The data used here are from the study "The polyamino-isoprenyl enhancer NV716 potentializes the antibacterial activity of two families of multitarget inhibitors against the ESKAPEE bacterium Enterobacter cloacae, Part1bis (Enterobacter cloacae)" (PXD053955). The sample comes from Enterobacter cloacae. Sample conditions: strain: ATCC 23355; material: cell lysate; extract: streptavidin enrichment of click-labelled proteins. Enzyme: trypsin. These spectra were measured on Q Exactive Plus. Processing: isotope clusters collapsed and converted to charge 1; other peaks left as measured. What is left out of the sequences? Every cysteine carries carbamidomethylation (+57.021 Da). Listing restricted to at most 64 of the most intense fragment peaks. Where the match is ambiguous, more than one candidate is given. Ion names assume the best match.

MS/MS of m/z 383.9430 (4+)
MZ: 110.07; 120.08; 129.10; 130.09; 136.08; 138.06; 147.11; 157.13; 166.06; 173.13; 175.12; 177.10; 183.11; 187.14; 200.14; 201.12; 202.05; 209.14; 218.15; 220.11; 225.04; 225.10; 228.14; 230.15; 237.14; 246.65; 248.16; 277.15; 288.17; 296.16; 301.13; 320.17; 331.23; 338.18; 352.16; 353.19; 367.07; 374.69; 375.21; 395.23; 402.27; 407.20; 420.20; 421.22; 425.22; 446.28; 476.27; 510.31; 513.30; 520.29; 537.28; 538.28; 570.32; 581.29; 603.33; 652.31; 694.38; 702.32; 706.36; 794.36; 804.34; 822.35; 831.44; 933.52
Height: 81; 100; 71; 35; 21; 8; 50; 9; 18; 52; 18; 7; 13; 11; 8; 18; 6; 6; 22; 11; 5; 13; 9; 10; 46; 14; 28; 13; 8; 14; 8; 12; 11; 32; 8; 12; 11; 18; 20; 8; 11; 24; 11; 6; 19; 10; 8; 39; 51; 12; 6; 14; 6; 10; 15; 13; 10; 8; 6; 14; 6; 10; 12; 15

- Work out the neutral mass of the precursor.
  1531.743 Da, where the mass equals 4 times (m/z − 1.00728).

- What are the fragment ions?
  147.11 [y1 +K], 248.16 [y2 +T], 395.23 [y3 +F], 581.29 [y5 +EG], 694.38 [y6 +I], 831.44 [y7 +H], 237.14 [b2 +VH], 338.18 [b3 +T], 425.22 [b4 +S], 702.32 [b6 +NY], 420.20 [b7^2 +H], 129.10 [y1-H2O], 130.09 [y1-NH3], 230.15 [y2-H2O], 320.17 [b3-H2O], 407.20 [b4-H2O], 822.35 [b7-NH3], 209.14 [a2], 301.13 [internal YH], 110.07 [immonium H], 120.08 [immonium F], 136.08 [immonium Y]

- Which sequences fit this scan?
  - VHTSNYHIEGFTK (99%)

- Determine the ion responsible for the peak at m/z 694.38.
  m/z 694.38 represents y6, namely the last 6 residues (IEGFTK), charge 1+.

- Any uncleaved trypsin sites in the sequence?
  No site was missed.

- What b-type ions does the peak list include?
  b2, b3, b4, b6 and b7.